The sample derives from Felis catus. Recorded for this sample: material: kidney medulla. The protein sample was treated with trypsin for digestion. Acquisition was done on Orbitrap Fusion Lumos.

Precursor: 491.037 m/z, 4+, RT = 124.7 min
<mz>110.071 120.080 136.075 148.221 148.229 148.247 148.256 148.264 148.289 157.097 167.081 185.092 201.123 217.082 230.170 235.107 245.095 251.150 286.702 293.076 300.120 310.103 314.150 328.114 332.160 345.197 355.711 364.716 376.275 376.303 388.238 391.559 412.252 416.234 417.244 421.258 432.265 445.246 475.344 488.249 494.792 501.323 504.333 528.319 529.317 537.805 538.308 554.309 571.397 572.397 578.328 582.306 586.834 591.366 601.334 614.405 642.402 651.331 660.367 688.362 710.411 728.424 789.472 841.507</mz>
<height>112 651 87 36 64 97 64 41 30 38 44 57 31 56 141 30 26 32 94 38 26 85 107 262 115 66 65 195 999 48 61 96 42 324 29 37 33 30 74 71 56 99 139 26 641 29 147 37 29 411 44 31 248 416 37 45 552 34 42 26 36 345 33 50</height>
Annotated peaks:
  376.28 y1
  120.08 immonium F
  529.32 b3
  642.40 b4
  591.37 y3
  728.42 y4
  416.23 b2
  586.83 y8++
  364.72 y4++
  538.31 y7++
  230.17 intact tag
  504.33 y2
  332.16 int FPS
  110.07 immonium H
  314.15 int FPS-H2O
  501.32 a3
  391.56 y8+++
  345.20 b1
  355.71 y4-H2O++
  388.24 a2
  185.09 int PS
  494.79 y6++
  841.51 y5
  614.41 a4
  167.08 int PS-H2O
  660.37 y9++
  412.25 y5-H2O++
  157.10 int PS-CO
  421.26 y5++
  710.41 y4-H2O
  789.47 b5
  251.15 int IH
  582.31 int PSFIH
  445.25 int LFPS
  235.11 int SF
Proposed sequence: [TMT6plex]-DALLFPSFIHSQK[TMT6plex] (tentative, 50%); alternatively [TMT6plex]-DAILFPSFIHSQK[TMT6plex] (tentative, 50%)
I/L variants: identical fragment masses.
Neutral mass: 1960.119 Da